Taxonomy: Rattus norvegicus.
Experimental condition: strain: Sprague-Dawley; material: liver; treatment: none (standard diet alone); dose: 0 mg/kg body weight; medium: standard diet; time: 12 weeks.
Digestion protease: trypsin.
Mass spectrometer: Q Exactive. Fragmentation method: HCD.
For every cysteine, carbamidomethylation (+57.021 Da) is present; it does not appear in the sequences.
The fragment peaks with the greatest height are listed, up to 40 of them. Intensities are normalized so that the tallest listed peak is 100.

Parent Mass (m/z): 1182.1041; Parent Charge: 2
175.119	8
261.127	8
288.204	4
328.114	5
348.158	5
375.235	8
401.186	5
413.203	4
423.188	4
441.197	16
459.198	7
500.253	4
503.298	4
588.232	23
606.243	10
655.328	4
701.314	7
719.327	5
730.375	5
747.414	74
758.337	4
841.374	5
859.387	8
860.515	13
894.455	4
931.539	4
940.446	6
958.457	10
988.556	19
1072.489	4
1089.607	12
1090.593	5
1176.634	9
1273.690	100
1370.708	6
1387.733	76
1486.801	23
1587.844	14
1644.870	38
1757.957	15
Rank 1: EESLM(ox)LGTVNPSTGALPFQSLR
Est. probability: 99%
Calculated monoisotopic mass: 2362.1839 Da; Precursor mass error: +4.1 ppm; Intensity explained: 89%; Bonds covered: 15 of 21; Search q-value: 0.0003; Protein: Guanidino acid hydrolase, mitochondrial (Agmat, Q0D2L3); Species: Rattus norvegicus
Peak annotations: 1273.690: y12, 1387.733: y13, 747.414: y6, 1644.870: y16, 588.232: b5-H2O, 1486.801: y14, 988.556: y9, 441.197: b4-H2O, 1757.957: y17, 1587.844: y15, 1089.607: y10, 606.243: b5, 958.457: b9-H2O, 1176.634: y11, 375.235: y3, 859.387: b8-H2O, 175.119: y1, 261.127: LM(ox) internal, 701.314: b6-H2O, 1370.708: y13-NH3, 719.327: b6, 328.114: b3-H2O, 348.158: SLM(ox) internal, 931.539: y8, 758.337: b7-H2O, 503.298: y4, 1072.489: b10-H2O, 655.328: b6-CH4SO, 288.204: y2